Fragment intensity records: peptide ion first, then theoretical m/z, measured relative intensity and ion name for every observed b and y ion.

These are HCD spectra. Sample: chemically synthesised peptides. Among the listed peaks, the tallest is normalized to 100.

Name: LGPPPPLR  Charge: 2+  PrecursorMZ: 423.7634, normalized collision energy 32
```
171.113 (rel. 4) b2
175.119 (rel. 4) y1
241.658 (rel. 12) y4²⁺
268.166 (rel. 2) b3
290.184 (rel. 50) y5²⁺
338.711 (rel. 43) y6²⁺
385.256 (rel. 9) y3
482.309 (rel. 56) y4
579.361 (rel. 100) y5
676.414 (rel. 13) y6
733.436 (rel. 12) y7
```

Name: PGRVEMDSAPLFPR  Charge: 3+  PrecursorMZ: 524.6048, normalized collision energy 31
```
175.119 (rel. 6) y1
270.150 (rel. 3) b5²⁺
272.172 (rel. 8) y2
311.183 (rel. 2) b3
315.192 (rel. 58) y5²⁺
335.671 (rel. 3) b6²⁺
350.711 (rel. 2) y6²⁺
393.184 (rel. 22) b7²⁺
419.240 (rel. 27) y3
436.700 (rel. 19) b8²⁺
472.219 (rel. 4) b9²⁺
532.324 (rel. 25) y4
539.294 (rel. 7) b5
629.377 (rel. 100) y5
670.334 (rel. 4) b6
700.414 (rel. 5) y6
737.877 (rel. 3) y13²⁺
785.361 (rel. 13) b7
787.446 (rel. 5) y7
872.393 (rel. 17) b8
902.473 (rel. 2) y8
943.430 (rel. 27) b9
```

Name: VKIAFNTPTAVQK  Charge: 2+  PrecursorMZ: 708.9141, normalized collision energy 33
```
147.113 (rel. 23) y1
228.171 (rel. 99) b2
275.171 (rel. 29) y2
341.255 (rel. 50) b3
374.240 (rel. 20) y3
412.292 (rel. 16) b4
445.277 (rel. 17) y4
522.298 (rel. 2) b10²⁺
546.325 (rel. 4) y5
559.360 (rel. 10) b5
595.332 (rel. 1) y11²⁺
643.377 (rel. 92) y6
659.380 (rel. 36) y12²⁺
673.403 (rel. 5) b6
744.425 (rel. 33) y7
774.451 (rel. 9) b7
858.468 (rel. 47) y8
972.551 (rel. 3) b9
1005.536 (rel. 62) y9
1043.588 (rel. 14) b10
1076.573 (rel. 100) y10
1142.657 (rel. 11) b11
1189.658 (rel. 77) y11
1270.715 (rel. 3) b12
```

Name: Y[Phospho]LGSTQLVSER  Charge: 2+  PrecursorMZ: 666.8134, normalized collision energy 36
```
175.119 (rel. 18) y1
304.162 (rel. 5) y2
357.121 (rel. 18) b2
391.194 (rel. 43) y3
414.142 (rel. 5) b3
490.262 (rel. 30) y4
501.174 (rel. 1) b4
603.346 (rel. 29) y5
731.405 (rel. 19) y6
832.452 (rel. 25) y7
919.484 (rel. 20) y8
976.506 (rel. 100) y9
1089.590 (rel. 2) y10
```